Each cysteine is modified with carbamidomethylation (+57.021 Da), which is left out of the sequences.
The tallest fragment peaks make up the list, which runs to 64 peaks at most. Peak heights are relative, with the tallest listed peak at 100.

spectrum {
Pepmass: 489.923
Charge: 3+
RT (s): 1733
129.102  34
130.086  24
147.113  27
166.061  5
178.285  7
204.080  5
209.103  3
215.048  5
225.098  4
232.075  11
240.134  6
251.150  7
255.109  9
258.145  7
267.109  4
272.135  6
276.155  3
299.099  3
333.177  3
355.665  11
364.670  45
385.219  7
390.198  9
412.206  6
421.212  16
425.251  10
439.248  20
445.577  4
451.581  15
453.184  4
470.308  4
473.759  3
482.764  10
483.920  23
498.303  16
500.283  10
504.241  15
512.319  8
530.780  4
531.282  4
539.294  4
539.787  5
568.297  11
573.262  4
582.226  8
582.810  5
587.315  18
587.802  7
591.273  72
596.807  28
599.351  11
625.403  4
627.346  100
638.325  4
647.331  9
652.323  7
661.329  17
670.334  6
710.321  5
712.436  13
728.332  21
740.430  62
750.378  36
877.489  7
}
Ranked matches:
  DRLLEIHSNGGEK 99%
PTMs: none
Theoretical neutral mass: 1466.7478 Da
Explained intensity: 81%
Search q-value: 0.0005
Taxon: Escherichia coli
Measured neutral mass: 1466.747 Da
Ion assignments:
mz,ion
627.346,b5
591.273,y6
740.430,b6
364.670,y7++
129.102,y1-H2O
596.807,b11++
147.113,y1
130.086,y1-NH3
483.920,p-H2O+++
728.332,y7
439.248,b7++
661.329,b12++
498.303,b4
421.212,y8++
451.581,y12+++
504.241,y5
712.436,a6
568.297,b10++
599.351,a5
355.665,y7-H2O++
482.764,b8++
390.198,y4
255.109,b2-NH3
512.319,RLLE internal
652.323,b12-H2O++
877.489,b7
251.150,IH internal
587.802,b11-H2O++
385.219,b3
258.145,y2-H2O
412.206,y8-H2O++
272.135,b2
710.321,y7-H2O
539.787,b9++
573.262,y6-H2O
531.282,b9-H2O++ 13C
530.780,b9-H2O++
470.308,a4
225.098,HS internal
333.177,y3
473.759,b8-H2O++
276.155,y2

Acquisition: Sample species: Escherichia coli. Recorded for this sample: run type: fraction series; strain: K12; material: affinity pull-down eluate from cell lysate; genotype: SPA-tagged rpoB; treatment: anti-FLAG pull-down, bait RpoB; extract: sulfo-SDA crosslinked tryptic peptides, peptide size exclusion fraction; fraction: SEC fraction 11. The digest was prepared with trypsin. The instrument was Orbitrap Fusion Lumos.